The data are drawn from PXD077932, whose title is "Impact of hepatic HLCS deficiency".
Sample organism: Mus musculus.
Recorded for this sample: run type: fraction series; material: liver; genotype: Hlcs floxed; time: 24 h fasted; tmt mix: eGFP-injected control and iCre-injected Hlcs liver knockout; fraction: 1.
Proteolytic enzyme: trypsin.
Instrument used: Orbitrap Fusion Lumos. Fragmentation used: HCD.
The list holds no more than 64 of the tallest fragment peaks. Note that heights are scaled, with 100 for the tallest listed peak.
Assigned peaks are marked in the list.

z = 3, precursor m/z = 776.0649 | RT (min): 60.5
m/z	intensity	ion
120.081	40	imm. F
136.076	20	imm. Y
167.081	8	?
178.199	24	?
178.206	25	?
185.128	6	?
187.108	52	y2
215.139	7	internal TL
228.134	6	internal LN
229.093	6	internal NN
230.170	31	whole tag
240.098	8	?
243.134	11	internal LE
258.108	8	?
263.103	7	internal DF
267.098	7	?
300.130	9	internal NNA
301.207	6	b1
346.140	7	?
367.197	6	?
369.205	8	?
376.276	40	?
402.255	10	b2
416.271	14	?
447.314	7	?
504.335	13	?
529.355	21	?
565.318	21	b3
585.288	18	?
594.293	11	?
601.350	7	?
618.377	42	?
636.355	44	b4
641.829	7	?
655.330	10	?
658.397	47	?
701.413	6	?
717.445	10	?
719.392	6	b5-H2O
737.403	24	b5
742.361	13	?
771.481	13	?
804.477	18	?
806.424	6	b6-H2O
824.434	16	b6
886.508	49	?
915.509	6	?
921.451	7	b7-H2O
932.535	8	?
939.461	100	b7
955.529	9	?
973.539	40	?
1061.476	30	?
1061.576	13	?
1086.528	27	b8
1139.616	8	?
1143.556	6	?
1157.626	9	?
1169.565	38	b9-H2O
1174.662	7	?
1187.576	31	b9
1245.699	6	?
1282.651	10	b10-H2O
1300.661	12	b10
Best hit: [TMT6plex]-ATYATSDFTLLELNNAANPA
Confidence: high
Other possibilities: none
Modifications: a TMT 6/10/11-plex tag on the N-terminus; Precursor mass error: +1.6 ppm; Intensity explained: 48%; Cleavages seen: 11 of 19; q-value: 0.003; Cleavage: one end was not made by the enzyme; Order not shown by the fragments: L11-N18, P19-A20